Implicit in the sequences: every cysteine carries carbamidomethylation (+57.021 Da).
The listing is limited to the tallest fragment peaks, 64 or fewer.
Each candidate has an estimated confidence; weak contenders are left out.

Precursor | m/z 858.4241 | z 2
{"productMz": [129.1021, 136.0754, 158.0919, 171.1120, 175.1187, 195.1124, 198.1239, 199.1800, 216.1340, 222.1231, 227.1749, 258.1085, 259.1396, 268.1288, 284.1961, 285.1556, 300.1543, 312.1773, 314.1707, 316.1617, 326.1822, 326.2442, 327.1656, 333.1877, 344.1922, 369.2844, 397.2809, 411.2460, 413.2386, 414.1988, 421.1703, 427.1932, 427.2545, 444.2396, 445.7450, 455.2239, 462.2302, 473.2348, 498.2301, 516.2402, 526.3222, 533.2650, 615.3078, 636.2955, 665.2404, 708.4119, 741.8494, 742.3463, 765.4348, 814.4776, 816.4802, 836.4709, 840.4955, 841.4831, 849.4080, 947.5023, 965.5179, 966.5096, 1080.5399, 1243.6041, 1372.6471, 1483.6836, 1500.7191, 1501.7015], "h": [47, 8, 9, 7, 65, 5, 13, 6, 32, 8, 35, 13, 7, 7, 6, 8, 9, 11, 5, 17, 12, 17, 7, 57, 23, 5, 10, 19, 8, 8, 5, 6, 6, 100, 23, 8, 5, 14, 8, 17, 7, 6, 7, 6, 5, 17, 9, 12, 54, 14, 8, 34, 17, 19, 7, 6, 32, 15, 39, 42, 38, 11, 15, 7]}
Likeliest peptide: SKQEYDEAGPSIVHR (prob. 0.99)
Error: +3.6 ppm | Share of listed intensity explained: 49% | Order not fixed by the main ion series: S1-K2, P10-I12
Identified fragments: 136.0754 -> immonium Y, 158.0919 -> y1-NH3, 175.1187 -> y1, 198.1239 -> b2-H2O, 216.1340 -> b2, 258.1085 -> int(QE), 312.1773 -> y2, 326.1822 -> b3-H2O, 327.1656 -> b3-NH3, 344.1922 -> b3, 411.2460 -> y3, 421.1703 -> int(QEY), 455.2239 -> b4-H2O, 473.2348 -> b4, 636.2955 -> b5, 708.4119 -> y6, 741.8494 -> y13-H2O²⁺, 742.3463 -> y13-NH3²⁺, 765.4348 -> y7, 836.4709 -> y8, 849.4080 -> prec-H2O²⁺, 947.5023 -> y9-H2O, 965.5179 -> y9, 1080.5399 -> y10, 1243.6041 -> y11, 1372.6471 -> y12, 1483.6836 -> y13-NH3

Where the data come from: Biological source: Homo sapiens. Experimental condition: clinical group: histologically normal; time: adult; material: heart; extract: basic reversed-phase peptide fractionation; method: basic reversed-phase fractionation, LTQ Orbitrap Elite; fraction: 08. Fragmentation: HCD.